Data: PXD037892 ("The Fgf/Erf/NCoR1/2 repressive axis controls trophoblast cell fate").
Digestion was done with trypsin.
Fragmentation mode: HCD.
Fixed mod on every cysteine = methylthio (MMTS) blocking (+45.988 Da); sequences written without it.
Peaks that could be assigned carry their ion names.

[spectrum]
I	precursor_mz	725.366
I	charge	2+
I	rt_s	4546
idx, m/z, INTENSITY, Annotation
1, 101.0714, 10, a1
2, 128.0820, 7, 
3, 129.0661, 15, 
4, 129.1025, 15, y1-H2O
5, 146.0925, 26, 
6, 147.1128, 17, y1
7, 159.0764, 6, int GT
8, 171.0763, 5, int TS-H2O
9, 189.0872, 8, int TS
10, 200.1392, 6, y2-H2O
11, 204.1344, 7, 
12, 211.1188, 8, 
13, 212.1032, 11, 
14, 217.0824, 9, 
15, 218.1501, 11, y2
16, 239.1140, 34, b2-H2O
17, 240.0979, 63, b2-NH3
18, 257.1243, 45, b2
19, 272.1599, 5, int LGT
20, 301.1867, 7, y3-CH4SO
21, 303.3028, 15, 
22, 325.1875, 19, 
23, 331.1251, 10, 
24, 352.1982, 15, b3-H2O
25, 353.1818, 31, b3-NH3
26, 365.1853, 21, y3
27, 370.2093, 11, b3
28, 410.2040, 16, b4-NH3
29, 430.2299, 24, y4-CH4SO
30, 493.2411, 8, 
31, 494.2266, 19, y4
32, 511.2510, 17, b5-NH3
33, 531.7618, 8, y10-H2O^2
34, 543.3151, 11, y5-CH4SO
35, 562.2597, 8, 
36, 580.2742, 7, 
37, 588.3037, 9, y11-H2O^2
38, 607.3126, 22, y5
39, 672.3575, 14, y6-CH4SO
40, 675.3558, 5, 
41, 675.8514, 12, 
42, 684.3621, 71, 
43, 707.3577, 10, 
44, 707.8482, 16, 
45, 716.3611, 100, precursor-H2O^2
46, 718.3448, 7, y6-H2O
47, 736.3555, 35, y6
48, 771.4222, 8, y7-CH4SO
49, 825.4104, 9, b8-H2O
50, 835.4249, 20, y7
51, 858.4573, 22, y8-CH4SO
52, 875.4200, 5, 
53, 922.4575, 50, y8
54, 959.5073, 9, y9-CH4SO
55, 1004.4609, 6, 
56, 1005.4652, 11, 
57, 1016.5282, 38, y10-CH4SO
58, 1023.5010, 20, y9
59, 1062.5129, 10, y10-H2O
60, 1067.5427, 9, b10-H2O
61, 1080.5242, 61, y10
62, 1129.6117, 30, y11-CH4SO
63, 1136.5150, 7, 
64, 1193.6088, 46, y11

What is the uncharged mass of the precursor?
First m/z − 1.00728, then × 2: 1448.717 Da.

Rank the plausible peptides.
QQLGTSVELEM(ox)AK
Match probability: 99%

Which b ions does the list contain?
b2 and b3.

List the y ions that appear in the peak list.
y1, y2, y3, y4, y5, y6, y7, y8, y9, y10 and y11.

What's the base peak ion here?
m/z 716.3611, ion precursor-H2O^2, the whole peptide after loss of water.